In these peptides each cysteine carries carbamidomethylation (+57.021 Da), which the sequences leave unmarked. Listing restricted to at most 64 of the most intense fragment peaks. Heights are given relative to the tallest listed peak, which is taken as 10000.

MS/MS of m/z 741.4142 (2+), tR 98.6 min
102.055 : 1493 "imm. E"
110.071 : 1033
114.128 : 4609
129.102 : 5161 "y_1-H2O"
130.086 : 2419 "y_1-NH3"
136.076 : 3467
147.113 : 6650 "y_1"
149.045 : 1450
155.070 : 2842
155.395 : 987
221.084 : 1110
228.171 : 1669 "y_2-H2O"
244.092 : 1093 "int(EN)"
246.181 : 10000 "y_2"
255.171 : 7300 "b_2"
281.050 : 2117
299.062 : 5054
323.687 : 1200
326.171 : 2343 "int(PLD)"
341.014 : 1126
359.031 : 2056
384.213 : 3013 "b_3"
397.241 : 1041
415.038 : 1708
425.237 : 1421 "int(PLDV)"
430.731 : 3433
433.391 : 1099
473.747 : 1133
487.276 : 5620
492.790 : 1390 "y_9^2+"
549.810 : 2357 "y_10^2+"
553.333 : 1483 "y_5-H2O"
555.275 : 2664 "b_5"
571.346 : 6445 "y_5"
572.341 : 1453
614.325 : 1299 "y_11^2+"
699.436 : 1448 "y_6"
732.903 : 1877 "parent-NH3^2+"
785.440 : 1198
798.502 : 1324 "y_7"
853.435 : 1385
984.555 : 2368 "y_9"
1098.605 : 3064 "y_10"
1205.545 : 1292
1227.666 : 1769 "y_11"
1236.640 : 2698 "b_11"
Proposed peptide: [Formyl]-ILENGEVKPLDVK
Assignment confidence: good
PTMs: formylation on the N-terminus; Elemental formula: C66H112N16O22; Calculated monoisotopic mass: 1480.8137 Da; Precursor mass error: +0.1 ppm; Matched intensity: 61%; Bond coverage: 9 of 12; Neutral mass: 1480.814 Da

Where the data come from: The proteins were cleaved with trypsin. Measured on Q Exactive (HCD).